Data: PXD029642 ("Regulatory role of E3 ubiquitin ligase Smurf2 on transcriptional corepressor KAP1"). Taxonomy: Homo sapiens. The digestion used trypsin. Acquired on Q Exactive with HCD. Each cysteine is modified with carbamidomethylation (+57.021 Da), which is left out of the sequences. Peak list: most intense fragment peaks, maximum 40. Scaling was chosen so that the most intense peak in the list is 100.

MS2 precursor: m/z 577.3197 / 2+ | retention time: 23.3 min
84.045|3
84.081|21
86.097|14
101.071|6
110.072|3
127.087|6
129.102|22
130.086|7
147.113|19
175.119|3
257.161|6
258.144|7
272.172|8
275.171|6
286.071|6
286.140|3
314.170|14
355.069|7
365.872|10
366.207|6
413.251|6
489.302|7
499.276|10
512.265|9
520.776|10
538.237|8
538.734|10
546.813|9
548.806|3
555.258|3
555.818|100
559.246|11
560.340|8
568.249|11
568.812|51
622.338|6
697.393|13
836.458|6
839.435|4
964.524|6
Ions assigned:
y1+ +K	147.113
y2+ +Q	275.171
y4+ +TL	489.302
y5+ +A	560.340
y6+ +H	697.393
y7++ +K	413.251
y9++ +GD	499.276
y1-NH3+	130.086
y2-H2O+	257.161
y2-NH3+	258.144
a1+	129.102
p-NH3++	568.812
Imm-Q-NH3	84.045
Imm-K-NH3	84.081
Imm-L/I	86.097
Imm-Q	101.071
Imm-H	110.072
Proposed peptide: [Carbamyl]-LGDKHATLQK
Confidence: 65%
Close rivals: LGDK[Carbamyl]HATLQK 20%
These differ only in where the modification sits.
Source protein: Transcription intermediary factor 1-beta (TRIM28, Q13263); Residues: 263-272